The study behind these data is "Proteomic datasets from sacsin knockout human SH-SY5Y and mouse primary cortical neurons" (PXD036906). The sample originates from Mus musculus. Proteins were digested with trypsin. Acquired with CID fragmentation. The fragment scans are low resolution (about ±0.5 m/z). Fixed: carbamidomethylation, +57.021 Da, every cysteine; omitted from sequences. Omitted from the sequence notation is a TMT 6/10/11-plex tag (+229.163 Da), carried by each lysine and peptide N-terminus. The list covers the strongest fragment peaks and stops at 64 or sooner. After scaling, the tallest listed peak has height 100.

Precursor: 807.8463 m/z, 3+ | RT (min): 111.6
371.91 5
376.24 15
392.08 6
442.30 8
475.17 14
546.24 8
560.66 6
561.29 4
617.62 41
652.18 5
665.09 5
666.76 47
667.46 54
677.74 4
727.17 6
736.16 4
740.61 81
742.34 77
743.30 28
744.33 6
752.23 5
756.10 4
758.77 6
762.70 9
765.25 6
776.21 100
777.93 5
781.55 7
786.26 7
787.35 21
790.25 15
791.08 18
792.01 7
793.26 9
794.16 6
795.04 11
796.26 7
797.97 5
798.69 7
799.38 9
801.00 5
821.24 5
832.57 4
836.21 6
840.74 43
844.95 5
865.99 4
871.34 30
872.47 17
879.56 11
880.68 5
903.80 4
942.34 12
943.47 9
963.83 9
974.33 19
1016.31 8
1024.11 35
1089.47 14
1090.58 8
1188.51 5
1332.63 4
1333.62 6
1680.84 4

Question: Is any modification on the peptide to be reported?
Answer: No, nothing to report.

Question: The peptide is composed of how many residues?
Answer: 18 residues in total.

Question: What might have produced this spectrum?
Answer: LVPLLLNQLVFAEPVAVK - 0.99

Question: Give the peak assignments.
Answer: b12^2 = 776.21 | b11^2 = 740.61 | y5 = 742.34 | b10^2 = 666.76 | b13^2 = 840.74 | b9^2 = 617.62 | b17^2 = 1024.11 | y6 = 871.34 | y5 iso1 = 743.30 | b16^2 = 974.33 | y6 iso1 = 872.47 | y1 = 376.24 | y2 = 475.17 | y8 = 1089.47 | y7 = 942.34 | y7 iso1 = 943.47 | y8 iso1 = 1090.58 | y3 = 546.24 | b2 = 442.30 | b5 = 765.25 | b4 = 652.18 | y9 = 1188.51 | b10 = 1332.63

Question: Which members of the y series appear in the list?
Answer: y1, y2, y3, y5, y6, y7, y8 and y9.

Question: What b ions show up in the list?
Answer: b2, b4, b5, b9, b10, b11, b12, b13, b16 and b17.